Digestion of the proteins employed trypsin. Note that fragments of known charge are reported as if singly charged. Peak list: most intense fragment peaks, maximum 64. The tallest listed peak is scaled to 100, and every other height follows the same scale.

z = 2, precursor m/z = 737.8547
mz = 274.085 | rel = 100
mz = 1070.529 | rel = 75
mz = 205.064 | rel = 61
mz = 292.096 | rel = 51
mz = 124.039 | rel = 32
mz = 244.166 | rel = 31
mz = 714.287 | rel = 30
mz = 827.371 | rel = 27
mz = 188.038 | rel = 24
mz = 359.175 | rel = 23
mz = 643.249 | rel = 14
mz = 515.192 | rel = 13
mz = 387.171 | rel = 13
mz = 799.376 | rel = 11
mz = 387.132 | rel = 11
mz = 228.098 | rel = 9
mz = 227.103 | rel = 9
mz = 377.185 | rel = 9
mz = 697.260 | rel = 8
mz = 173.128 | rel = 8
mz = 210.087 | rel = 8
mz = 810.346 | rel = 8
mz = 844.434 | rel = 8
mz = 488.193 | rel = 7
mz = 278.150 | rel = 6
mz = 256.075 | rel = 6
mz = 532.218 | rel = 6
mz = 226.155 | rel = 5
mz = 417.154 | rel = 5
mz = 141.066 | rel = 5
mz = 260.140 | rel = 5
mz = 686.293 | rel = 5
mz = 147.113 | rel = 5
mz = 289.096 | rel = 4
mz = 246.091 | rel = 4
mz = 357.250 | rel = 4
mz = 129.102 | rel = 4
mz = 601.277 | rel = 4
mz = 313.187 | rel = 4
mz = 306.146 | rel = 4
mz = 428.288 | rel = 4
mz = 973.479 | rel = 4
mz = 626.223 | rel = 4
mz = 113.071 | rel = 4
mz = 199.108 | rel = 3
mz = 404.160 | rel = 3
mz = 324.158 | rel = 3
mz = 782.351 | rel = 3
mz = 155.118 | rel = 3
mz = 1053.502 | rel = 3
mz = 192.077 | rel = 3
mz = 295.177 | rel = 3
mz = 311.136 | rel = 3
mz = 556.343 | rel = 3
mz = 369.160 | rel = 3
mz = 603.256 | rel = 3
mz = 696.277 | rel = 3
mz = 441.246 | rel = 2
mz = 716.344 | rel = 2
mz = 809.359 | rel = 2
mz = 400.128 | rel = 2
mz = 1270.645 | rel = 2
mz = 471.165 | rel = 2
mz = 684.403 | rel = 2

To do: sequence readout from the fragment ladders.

A neutral mass of 1473.695 Da follows from the precursor at m/z 737.8547 with charge 2+.

The y ions, taken from the C-terminus, build up from water plus a proton (19.018):
y1 147.113: +128.095 = K
y2 244.166: +97.053 = P
y3 357.250: +113.084 = L/I
y4 428.288: +71.038 = A
y5 556.343: +128.055 = Q
y6 684.403: +128.060 = Q
y7 844.434: +160.031 = C(+57.02)
y8 973.479: +129.045 = E
y9 1070.529: +97.050 = P
y11 1270.645: +200.116 = a gap that may be L/I + S, or T + V (this step gives no order)
Subtracting the last y ion from MH+: 204.06 = a gap that may be G + M(+15.99) (this step gives no order)

Take a proton (1.007) as the start and read the b series from the N-terminus:
b2 205.064: +204.057 = a gap that may be G + M(+15.99) (this step gives no order)
b3 292.096: +87.032 = S

Given the precursor mass, the b ion at 292.096 and the y ion at 1070.529 break bonds that are 113.08 apart: L/I

Reading, N- to C-terminus: (204.057 Da)SLPEC(cam)QQALPK (unresolved stretches are given as masses). L = Leu or Ile.

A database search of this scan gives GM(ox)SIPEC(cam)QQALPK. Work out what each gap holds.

The gap of 204.057 is GM(ox), calculated 204.057.
Calculated mass 1473.696 Da; observed 1473.695 Da.

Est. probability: 99%
Fragment assignments: [(129.102, "y1-H2O"), (141.066, "b2-CH4SO"), (147.113, "y1"), (199.108, "int. PE-CO"), (205.064, "b2"), (226.155, "y2-H2O"), (227.103, "int. PE"), (228.098, "b3-CH4SO"), (244.166, "y2"), (274.085, "b3-H2O"), (289.096, "int. C(cam)Q"), (292.096, "b3"), (313.187, "int. QAL"), (357.250, "y3"), (387.132, "int. PEC(cam)"), (387.171, "b4-H2O"), (417.154, "int. C(cam)QQ"), (428.288, "y4"), (441.246, "int. QQAL"), (488.193, "int. C(cam)QQA"), (515.192, "int. PEC(cam)Q"), (556.343, "y5"), (643.249, "int. PEC(cam)QQ"), (684.403, "y6"), (714.287, "int. PEC(cam)QQA"), (844.434, "y7"), (973.479, "y8"), (1053.502, "y9-NH3"), (1070.529, "y9"), (1270.645, "y11")]